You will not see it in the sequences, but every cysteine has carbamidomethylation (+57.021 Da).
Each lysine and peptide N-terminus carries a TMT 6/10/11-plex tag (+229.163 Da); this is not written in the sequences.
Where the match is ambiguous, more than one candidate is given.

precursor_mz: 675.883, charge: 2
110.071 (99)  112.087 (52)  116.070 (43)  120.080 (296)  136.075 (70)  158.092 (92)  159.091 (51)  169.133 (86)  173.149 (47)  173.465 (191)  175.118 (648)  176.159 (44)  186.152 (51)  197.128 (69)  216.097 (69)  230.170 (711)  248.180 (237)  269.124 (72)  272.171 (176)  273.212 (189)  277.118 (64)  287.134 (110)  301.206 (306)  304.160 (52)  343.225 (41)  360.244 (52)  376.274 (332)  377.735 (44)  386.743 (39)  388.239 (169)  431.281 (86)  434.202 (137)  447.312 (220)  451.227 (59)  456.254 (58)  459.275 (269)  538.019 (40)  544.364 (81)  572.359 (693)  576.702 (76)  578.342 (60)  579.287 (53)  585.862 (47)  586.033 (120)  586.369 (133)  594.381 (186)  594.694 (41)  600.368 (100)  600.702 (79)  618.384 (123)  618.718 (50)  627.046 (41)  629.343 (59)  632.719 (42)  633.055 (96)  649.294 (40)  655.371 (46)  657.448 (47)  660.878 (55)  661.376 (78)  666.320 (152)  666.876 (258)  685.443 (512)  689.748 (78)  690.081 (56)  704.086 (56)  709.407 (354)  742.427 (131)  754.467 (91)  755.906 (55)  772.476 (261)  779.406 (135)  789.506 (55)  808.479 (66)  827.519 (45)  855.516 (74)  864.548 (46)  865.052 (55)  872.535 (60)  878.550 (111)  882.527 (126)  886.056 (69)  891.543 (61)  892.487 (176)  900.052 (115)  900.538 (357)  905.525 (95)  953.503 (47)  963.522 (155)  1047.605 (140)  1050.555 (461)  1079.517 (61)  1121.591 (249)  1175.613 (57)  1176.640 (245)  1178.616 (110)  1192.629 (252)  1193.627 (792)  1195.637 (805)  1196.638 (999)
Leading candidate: ASALLSQFER
Chance of being right: 99%
PTMs: only the fixed ones; Formula: C57[13C]4H100N15[15N]O18; Theoretical neutral mass: 1349.7506 Da; Intensity explained: 47%; Bonds covered: 9 of 9; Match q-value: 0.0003; Source protein: Pre-mRNA processing factor 4 (PRP4)-like domain-containing protein (CTHT_0054790, G0SBU2); Protein's organism: Chaetomium thermophilum; Observed mass: 1349.751 Da
Fragment annotation: 230.170 cleaved tag, 572.359 b4, 175.118 y1, 685.443 b5, 1050.555 y9, 900.538 b7, 301.206 b1, 120.080 immonium F, 459.275 b3, 772.476 b6, 666.876 precursor-H2O^2, 1176.640 b9, 273.212 a1, 892.487 y7, 388.239 b2, 963.522 y8, 666.320 y5, 1047.605 b8, 434.202 y3-NH3, 779.406 y6, 882.527 b7-H2O, 287.134 y2-NH3, 158.092 y1-NH3, 754.467 b6-H2O, 431.281 a3, 544.364 a4, 216.097 SQ internal, 277.118 FE internal, 872.535 a7, 451.227 y3, 579.287 y4, 112.087 immonium R-NH3, 304.160 y2, 360.244 a2, 657.448 a5, 649.294 y5-NH3

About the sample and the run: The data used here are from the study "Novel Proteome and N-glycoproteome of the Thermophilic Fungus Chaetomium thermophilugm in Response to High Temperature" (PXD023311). The sample originates from Thermochaetoides thermophila. Sample conditions: strain: CGMCC 3.17990; material: mycelium; medium: CCM medium; time: 3 days growth; temperature: 30, 50 and 55 °C mixed in one TMT set; fraction: 17. Digestion enzyme: trypsin. How were the spectra acquired? On Q Exactive Plus, using HCD.